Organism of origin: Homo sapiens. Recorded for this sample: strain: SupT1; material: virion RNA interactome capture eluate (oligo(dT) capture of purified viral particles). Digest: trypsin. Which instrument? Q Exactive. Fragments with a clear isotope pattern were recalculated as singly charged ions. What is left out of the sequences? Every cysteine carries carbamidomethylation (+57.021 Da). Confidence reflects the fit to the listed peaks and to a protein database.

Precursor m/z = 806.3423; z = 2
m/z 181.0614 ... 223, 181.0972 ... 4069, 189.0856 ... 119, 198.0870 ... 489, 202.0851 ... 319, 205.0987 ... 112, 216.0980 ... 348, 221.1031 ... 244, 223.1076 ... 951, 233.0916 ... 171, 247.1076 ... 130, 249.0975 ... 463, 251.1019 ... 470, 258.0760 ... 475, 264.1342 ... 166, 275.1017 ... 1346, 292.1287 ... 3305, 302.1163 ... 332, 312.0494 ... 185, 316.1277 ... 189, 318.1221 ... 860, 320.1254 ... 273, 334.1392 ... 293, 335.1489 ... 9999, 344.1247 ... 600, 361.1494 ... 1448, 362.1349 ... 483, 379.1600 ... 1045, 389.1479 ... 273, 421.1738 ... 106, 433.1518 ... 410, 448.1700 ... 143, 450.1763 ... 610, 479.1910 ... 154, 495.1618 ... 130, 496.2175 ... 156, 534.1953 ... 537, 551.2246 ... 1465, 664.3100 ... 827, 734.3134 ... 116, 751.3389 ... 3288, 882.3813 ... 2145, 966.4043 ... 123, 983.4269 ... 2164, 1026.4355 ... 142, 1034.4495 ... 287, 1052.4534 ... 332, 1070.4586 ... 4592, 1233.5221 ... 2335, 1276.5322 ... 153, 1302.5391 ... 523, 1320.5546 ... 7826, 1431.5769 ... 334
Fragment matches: [(335.1489, "y2 +CR"), (450.1763, "y3 +D"), (551.2246, "y4 +T"), (664.3100, "y5 +I"), (751.3389, "y6 +S"), (882.3813, "y7 +M"), (983.4269, "y8 +T"), (1070.4586, "y9 +S"), (1233.5221, "y10 +Y"), (1320.5546, "y11 +S"), (292.1287, "b2 +YQ"), (379.1600, "b3 +S"), (318.1221, "y2-NH3"), (433.1518, "y3-NH3"), (534.1953, "y4-NH3"), (734.3134, "y6-NH3"), (966.4043, "y8-NH3"), (1052.4534, "y9-H2O"), (1302.5391, "y11-H2O"), (1431.5769, "y12-NH3"), (275.1017, "b2-NH3"), (361.1494, "b3-H2O"), (362.1349, "b3-NH3"), (264.1342, "a2"), (189.0856, "int(ST)"), (198.0870, "int(QS-H2O)"), (216.0980, "int(QS)"), (223.1076, "int(SY-CO)"), (233.0916, "int(SY-H2O)"), (251.1019, "int(SY)"), (302.1163, "int(STM-H2O)"), (320.1254, "int(STM)")]
Suggested sequence: YQSYSTMSITDCR
Posterior probability: 0.99
Modifications: only the fixed ones; Error: -0.3 ppm; Share of listed intensity explained: 85%; Backbone bonds with an ion: 10 of 12; Protein: Ribonuclease pancreatic (RNASE1, P61823); Protein's organism: Bos taurus; Observed mass: 1610.670 Da; Stretches of unproven order: Y1-Q2, C12-R13